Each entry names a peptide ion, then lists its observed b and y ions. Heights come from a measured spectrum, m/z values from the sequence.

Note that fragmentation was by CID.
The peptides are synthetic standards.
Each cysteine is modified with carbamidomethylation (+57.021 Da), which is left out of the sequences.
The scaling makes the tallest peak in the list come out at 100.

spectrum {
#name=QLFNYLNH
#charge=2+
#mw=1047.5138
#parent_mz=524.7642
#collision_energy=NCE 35
mass | rel_int | Ion
156.077 | 6 | y1
242.150 | 16 | b2
270.120 | 42 | y2
383.204 | 100 | y3
389.218 | 11 | b3
404.193 | 57 | y6^2
460.735 | 4 | y7^2
503.261 | 12 | b4
546.267 | 66 | y4
660.310 | 53 | y5
666.325 | 3 | b5
779.409 | 3 | b6
807.378 | 60 | y6
893.452 | 1 | b7
920.462 | 2 | y7
}

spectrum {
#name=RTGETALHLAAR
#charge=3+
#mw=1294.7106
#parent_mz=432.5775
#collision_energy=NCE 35
mass | rel_int | Ion
129.582 | 1 | b2^2
158.092 | 5 | b3^2
175.119 | 21 | y1
246.156 | 7 | y2
273.138 | 3 | b5^2
284.172 | 74 | y5^2
308.656 | 2 | b6^2
315.178 | 2 | b3
317.193 | 63 | y3
340.714 | 17 | y6^2
365.198 | 3 | b7^2
376.232 | 4 | y7^2
433.728 | 4 | b8^2
444.220 | 16 | b4
490.270 | 22 | b9^2
491.277 | 10 | y9^2
519.788 | 19 | y10^2
525.788 | 15 | b10^2
545.268 | 10 | b5
561.307 | 9 | b11^2
567.336 | 63 | y5
570.312 | 10 | y11^2
616.305 | 51 | b6
680.420 | 10 | y6
729.389 | 100 | b7
751.457 | 1 | y7
866.448 | 2 | b8
}

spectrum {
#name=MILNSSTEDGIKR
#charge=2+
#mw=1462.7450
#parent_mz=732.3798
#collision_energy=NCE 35
mass | rel_int | Ion
245.132 | 9 | b2
303.214 | 4 | y2
358.216 | 6 | b3
359.198 | 2 | y6^2
472.259 | 11 | b4
473.319 | 35 | y4
496.754 | 5 | y9^2
553.775 | 99 | y10^2
559.291 | 4 | b5
588.346 | 17 | y5
610.318 | 78 | y11^2
646.323 | 1 | b6
666.859 | 9 | y12^2
717.389 | 10 | y6
747.371 | 2 | b7
818.437 | 16 | y7
876.413 | 4 | b8
905.469 | 27 | y8
991.440 | 10 | b9
992.501 | 33 | y9
1106.544 | 100 | y10
1161.546 | 1 | b11
1219.628 | 20 | y11
1289.641 | 4 | b12
}

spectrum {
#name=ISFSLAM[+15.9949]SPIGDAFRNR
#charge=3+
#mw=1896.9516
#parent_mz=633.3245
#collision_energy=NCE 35
mass | rel_int | Ion
201.123 | 4 | b2
332.188 | 3 | y5^2
348.192 | 2 | b3
418.212 | 2 | y7^2
435.224 | 6 | b4
445.263 | 1 | y3
523.281 | 6 | y9^2
548.308 | 11 | b5
566.797 | 99 | y10^2
592.331 | 1 | y4
619.345 | 4 | b6
640.314 | 6 | y11^2
663.369 | 3 | y5
675.833 | 100 | y12^2
732.375 | 30 | y13^2
766.380 | 5 | b7
775.891 | 51 | y14^2
778.395 | 1 | y6
835.417 | 2 | y7
849.425 | 72 | y15^2
853.412 | 1 | b8
892.941 | 36 | y16^2
}

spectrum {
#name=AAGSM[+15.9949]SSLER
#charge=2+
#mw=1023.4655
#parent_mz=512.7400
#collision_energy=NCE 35
mass | rel_int | Ion
175.119 | 7 | y1
200.103 | 3 | b3
287.135 | 5 | b4
304.162 | 7 | y2
369.676 | 8 | y6^2
413.192 | 44 | y7^2
417.246 | 8 | y3
434.170 | 7 | b5
441.703 | 47 | y8^2
477.221 | 22 | y9^2
504.278 | 100 | y4
591.310 | 23 | y5
721.319 | 7 | b8
738.345 | 18 | y6
825.377 | 10 | y7
850.361 | 4 | b9
882.399 | 22 | y8
}

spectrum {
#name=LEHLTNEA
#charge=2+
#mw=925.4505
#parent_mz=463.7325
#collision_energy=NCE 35
mass | rel_int | Ion
219.098 | 4 | y2
243.134 | 2 | b2
333.140 | 6 | y3
354.687 | 5 | b6^2
380.193 | 6 | b3
407.190 | 2 | y7^2
419.209 | 100 | b7^2
434.188 | 5 | y4
493.277 | 8 | b4
547.272 | 2 | y5
594.325 | 12 | b5
684.331 | 3 | y6
708.367 | 14 | b6
837.410 | 13 | b7
}

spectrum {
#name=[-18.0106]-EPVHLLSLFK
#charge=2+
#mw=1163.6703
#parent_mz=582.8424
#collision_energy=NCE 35
mass | rel_int | Ion
209.092 | 9 | b2
294.181 | 33 | y2
407.265 | 13 | y3
429.266 | 100 | y7^2
445.219 | 77 | b4
478.800 | 38 | y8^2
494.297 | 72 | y4
527.326 | 1 | y9^2
558.303 | 77 | b5
607.381 | 100 | y5
671.388 | 66 | b6
720.465 | 99 | y6
758.420 | 17 | b7
857.524 | 20 | y7
871.504 | 17 | b8
956.593 | 8 | y8
1018.572 | 38 | b9
}